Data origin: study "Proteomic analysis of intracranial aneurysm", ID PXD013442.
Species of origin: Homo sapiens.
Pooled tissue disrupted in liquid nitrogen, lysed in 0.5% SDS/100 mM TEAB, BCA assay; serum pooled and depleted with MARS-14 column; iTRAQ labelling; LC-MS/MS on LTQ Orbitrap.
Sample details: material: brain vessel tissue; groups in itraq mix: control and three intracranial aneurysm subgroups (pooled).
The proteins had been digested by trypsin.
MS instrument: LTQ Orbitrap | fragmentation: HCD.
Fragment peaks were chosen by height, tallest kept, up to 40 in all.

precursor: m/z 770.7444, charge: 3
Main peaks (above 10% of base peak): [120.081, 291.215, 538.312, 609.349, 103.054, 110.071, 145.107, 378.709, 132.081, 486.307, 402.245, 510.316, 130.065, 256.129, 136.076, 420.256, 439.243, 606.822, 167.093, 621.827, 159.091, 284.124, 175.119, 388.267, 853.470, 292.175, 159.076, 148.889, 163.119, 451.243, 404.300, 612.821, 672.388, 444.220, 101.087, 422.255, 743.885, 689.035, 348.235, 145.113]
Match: (itraq4)-LVEWIIVQC(cam)GPDVGRPD(cam)R
Confidence: 0.40
Precursor neutral mass: 2309.211 Da
Peak labels: {"175.119": "y1", "444.220": "y3", "378.709": "y6²⁺", "486.307": "b3", "672.388": "b4", "159.091": "immonium W"}